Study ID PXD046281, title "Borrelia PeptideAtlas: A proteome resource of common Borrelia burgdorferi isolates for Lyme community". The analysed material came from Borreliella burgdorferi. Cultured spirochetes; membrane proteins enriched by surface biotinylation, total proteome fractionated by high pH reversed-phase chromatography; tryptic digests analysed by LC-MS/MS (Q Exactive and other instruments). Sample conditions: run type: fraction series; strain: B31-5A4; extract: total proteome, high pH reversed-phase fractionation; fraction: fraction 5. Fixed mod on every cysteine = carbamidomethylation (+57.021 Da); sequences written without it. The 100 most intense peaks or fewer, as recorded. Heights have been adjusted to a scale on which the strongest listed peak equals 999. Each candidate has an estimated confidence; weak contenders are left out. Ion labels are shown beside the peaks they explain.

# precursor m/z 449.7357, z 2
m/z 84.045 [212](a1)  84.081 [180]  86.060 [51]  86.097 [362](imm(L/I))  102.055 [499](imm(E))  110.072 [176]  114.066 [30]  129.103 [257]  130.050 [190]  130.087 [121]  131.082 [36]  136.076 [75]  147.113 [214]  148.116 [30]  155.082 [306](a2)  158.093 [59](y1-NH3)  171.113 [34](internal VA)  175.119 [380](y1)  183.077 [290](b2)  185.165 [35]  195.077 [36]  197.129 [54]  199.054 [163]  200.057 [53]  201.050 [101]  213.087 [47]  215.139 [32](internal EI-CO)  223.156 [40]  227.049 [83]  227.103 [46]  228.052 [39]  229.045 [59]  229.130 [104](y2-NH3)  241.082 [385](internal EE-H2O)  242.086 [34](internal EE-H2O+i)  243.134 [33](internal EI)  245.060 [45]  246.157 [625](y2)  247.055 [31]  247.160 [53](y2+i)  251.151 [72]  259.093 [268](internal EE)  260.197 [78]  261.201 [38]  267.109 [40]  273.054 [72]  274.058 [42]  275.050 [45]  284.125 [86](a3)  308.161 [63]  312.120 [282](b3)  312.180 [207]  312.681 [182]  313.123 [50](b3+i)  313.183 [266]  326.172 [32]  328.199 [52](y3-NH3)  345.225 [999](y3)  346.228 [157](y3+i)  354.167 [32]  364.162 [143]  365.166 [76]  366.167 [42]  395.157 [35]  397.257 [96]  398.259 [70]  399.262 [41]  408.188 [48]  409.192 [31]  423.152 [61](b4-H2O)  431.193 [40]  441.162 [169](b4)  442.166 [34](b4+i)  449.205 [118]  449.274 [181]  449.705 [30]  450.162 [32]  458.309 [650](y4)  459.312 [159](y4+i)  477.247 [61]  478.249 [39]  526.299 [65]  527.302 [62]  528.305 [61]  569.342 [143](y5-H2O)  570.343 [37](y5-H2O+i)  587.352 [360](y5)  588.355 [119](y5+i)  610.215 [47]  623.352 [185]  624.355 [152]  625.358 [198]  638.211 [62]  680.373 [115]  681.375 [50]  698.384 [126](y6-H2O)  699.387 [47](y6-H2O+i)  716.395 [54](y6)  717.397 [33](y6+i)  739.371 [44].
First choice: (pyro)-EAEEIVAR
Conf.: 0.99
Modified residues: cyclisation to pyroglutamate on the N-terminus; Formula: C38H63N11O14; Theoretical neutral mass: 897.4556 Da; Intensity explained: 57%; Bonds covered: 6 of 7; Measured neutral mass: 897.457 Da; Stretches of unproven order: E1-A2